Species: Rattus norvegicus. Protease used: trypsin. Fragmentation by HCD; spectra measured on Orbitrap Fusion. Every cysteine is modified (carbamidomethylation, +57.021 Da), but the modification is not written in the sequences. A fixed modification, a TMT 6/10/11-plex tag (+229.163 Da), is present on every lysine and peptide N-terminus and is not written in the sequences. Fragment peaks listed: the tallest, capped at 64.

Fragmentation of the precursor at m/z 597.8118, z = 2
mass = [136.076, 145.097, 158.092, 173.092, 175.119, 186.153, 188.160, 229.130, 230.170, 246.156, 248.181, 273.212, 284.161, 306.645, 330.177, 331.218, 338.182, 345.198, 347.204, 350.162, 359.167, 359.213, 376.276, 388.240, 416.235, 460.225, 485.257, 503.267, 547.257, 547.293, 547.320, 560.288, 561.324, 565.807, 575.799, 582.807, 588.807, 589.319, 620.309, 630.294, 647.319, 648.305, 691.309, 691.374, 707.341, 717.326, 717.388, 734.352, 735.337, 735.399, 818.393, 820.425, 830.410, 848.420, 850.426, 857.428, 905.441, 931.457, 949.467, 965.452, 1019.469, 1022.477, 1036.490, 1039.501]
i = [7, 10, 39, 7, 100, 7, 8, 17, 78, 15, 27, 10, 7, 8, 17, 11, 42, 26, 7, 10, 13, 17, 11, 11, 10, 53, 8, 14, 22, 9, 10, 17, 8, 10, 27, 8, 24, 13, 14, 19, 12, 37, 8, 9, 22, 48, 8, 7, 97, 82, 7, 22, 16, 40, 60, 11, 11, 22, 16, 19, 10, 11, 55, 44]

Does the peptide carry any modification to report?
No, there is none to report.

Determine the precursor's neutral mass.
(m/z − 1.00728) × 2 = 1193.609 Da.

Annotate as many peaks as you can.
{"175.12": "y1 +R", "246.16": "y2 +A", "347.20": "y3 +T", "547.32": "y5 +SL", "735.40": "y7 +ST", "850.43": "y8 +D", "345.20": "b1 +D", "460.23": "b2 +D", "547.26": "b3 +S", "648.31": "b4 +T", "735.34": "b5 +S", "848.42": "b6 +L", "949.47": "b7 +T", "158.09": "y1-NH3", "229.13": "y2-NH3", "330.18": "y3-NH3", "717.39": "y7-H2O", "630.29": "b4-H2O", "717.33": "b5-H2O", "830.41": "b6-H2O", "931.46": "b7-H2O", "620.31": "a4", "707.34": "a5", "820.43": "a6", "588.81": "parent-H2O++", "145.10": "internal-TA-CO", "173.09": "internal-TA", "230.17": "cleaved tag"}

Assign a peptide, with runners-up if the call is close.
DDSTSLTAR
Est. probability: 0.99

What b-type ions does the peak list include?
b1, b2, b3, b4, b5, b6 and b7.

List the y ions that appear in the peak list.
y1, y2, y3, y5, y7 and y8.